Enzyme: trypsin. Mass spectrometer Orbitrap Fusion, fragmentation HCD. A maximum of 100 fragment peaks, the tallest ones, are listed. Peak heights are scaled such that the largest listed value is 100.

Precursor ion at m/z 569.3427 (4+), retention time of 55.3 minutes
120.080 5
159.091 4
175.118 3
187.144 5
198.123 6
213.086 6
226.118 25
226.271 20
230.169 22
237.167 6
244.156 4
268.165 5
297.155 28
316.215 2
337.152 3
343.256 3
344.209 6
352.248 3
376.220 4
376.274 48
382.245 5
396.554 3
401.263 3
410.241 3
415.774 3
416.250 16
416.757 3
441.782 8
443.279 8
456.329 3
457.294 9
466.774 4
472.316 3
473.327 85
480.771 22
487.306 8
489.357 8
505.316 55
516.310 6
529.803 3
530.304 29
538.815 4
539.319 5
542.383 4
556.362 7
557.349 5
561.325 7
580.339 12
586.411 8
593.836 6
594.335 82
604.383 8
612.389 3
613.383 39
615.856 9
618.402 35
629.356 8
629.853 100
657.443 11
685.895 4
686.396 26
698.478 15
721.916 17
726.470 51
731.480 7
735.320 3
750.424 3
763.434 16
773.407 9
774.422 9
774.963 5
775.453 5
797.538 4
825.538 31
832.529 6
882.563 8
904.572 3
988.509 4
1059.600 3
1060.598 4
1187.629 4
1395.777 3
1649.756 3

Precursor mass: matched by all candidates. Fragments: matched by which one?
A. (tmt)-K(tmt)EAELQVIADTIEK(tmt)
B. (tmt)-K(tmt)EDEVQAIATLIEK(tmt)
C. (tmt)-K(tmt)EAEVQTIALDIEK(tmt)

B

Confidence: 99%
Labelled peaks: 230.17 [intact tag], 244.16 [y2-H2O²⁺], 376.27 [y1], 416.25 [b3²⁺], 443.28 [y6-H2O²⁺], 480.77 [b4²⁺], 487.31 [y2-H2O], 505.32 [y2], 530.30 [b5²⁺], 594.34 [b6²⁺], 618.40 [y3], 629.85 [b7²⁺], 686.40 [b8²⁺], 721.92 [b9²⁺], 731.48 [y4], 763.43 [b10-H2O²⁺], 832.53 [y5], 1059.60 [b5], 1060.60 [b5+i]